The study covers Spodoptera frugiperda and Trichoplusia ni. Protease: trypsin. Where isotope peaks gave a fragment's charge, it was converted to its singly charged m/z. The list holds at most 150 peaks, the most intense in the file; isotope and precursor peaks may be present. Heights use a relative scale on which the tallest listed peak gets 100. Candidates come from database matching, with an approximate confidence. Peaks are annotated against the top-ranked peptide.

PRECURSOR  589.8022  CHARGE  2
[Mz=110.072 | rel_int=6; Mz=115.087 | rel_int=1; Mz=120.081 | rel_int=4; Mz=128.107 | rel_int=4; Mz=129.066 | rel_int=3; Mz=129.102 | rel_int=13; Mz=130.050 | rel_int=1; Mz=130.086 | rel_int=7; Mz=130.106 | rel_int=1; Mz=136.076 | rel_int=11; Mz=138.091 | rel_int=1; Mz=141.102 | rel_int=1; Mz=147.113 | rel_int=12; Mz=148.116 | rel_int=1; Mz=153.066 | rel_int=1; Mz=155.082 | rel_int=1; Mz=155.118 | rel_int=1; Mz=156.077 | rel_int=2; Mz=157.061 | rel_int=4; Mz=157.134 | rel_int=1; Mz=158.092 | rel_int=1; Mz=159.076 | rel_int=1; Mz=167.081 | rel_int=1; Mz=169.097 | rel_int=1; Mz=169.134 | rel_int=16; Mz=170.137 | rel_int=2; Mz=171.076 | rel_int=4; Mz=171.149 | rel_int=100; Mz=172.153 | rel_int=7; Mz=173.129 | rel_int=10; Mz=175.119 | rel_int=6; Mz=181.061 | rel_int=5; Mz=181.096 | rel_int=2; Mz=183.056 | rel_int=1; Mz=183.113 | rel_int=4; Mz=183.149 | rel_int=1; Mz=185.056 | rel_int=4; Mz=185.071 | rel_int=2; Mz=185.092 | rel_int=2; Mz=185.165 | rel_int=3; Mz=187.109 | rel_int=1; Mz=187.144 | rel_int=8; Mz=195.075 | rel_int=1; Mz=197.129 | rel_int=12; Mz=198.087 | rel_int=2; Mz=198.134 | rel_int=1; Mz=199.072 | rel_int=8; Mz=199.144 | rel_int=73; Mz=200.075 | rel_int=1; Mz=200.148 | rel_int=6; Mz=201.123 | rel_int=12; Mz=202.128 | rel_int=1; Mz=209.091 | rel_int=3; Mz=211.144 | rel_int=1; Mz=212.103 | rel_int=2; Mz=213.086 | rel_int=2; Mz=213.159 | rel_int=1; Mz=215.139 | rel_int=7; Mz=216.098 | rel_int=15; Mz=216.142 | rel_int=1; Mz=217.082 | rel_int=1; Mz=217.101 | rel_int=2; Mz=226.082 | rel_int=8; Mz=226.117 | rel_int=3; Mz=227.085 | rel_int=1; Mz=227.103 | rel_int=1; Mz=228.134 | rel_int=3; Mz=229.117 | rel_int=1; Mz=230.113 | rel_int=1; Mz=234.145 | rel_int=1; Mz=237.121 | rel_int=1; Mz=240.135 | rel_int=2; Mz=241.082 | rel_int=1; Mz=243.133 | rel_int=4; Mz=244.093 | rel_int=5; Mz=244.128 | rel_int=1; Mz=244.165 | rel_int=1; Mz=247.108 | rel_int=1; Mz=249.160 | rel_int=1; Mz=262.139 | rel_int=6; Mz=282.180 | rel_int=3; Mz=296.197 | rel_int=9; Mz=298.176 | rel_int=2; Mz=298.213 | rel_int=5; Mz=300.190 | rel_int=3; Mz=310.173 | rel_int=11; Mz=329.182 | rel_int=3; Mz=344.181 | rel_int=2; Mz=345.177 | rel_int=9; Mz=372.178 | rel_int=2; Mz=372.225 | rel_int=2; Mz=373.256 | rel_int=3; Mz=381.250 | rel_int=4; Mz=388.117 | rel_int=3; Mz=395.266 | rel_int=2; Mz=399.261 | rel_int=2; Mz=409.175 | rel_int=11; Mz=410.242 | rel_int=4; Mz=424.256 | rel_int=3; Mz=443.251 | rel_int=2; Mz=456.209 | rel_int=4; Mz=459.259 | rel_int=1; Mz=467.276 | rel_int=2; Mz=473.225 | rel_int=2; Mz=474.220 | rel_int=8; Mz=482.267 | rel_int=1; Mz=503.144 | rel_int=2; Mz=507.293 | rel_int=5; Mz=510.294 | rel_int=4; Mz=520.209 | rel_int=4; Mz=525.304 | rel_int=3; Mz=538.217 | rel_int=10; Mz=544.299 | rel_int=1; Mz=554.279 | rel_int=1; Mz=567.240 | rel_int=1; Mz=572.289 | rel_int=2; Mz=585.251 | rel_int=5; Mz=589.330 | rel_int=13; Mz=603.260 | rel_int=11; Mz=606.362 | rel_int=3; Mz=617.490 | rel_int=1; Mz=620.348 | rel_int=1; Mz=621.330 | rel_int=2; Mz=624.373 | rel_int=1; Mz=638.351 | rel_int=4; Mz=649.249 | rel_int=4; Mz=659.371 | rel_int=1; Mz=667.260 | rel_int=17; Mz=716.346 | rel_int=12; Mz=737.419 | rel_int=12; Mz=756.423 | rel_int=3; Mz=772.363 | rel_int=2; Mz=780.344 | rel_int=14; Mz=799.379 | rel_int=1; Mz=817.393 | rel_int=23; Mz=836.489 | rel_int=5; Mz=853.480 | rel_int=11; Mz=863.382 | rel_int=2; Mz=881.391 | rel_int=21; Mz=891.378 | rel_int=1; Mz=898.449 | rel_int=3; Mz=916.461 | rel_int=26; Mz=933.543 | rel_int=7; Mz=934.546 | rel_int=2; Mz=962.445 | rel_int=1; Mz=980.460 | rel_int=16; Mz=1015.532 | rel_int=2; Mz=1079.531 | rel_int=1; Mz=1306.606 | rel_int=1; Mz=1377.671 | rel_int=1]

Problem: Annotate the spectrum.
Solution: 147.113 [y1], 262.139 [y2], 409.175 [y3], 538.217 [y4], 667.260 [y5], 780.344 [y6], 881.391 [y7], 980.460 [y8], 1079.531 [y9], 199.144 [b2], 298.213 [b3], 399.261 [b4], 129.102 [y1-H2O], 130.086 [y1-NH3], 244.128 [y2-H2O], 345.177 [y3-CH4SO], 474.220 [y4-CH4SO], 520.209 [y4-H2O], 603.260 [y5-CH4SO], 649.249 [y5-H2O], 716.346 [y6-CH4SO], 817.393 [y7-CH4SO], 863.382 [y7-H2O], 916.461 [y8-CH4SO], 962.445 [y8-H2O], 1015.532 [y9-CH4SO], 381.250 [b4-H2O], 171.149 [a2], 173.129 [int VT-CO], 183.113 [int VT-H2O], 187.144 [int TI-CO], 197.129 [int TI-H2O], 201.123 [int VT], 215.139 [int TI], 243.133 [int IE], 282.180 [int VVT-H2O], 300.190 [int VVT], 344.181 [int TIE], 372.178 [int IEE], 443.251 [int VTIE], 473.225 [int TIEE], 130.106 [y1-H2O M+1], 148.116 [y1 M+1], 172.153 [a2 M+1], 198.134 [int TI-H2O M+1], 200.148 [b2 M+1], 202.128 [int VT M+1], 216.142 [int TI M+1]

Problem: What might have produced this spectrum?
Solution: VVVTIEEM[Oxidation]DK
Estimated probability: 0.99
Could also be: none

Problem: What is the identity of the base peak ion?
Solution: At m/z 171.149 the ion is a2, which denotes the first 2 residues (VV), charge 1+, minus CO.

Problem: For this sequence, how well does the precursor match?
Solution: Calculated m/z: 589.8023; error: -0.2 ppm.

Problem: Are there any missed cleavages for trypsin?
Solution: Count: 0.

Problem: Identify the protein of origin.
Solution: Staphylococcal nuclease domain-containing protein 1 (SFRICE_007818, A0A2H1W6B7, Spodoptera frugiperda), residues 579 to 588 (shared; other genes: 2).